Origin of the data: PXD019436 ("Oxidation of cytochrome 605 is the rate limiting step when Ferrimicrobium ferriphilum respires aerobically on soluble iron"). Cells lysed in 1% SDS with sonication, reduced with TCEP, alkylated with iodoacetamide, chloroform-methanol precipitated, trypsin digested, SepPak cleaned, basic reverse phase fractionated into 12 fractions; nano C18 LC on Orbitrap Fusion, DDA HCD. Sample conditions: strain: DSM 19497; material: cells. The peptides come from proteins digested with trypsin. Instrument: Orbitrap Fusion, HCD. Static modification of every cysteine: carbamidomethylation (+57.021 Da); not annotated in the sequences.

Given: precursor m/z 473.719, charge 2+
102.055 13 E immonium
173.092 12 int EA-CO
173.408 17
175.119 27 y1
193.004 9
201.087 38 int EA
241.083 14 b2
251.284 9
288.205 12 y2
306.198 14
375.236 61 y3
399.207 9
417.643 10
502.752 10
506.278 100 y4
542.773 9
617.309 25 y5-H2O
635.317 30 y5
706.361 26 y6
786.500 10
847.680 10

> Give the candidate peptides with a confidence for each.
(-17.03)-QEAEMSLR
Estimated confidence: 0.99

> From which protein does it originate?
Putative oxidoreductase YdbC (ydbC1, A0A0D8FVS5), residues 110 to 117.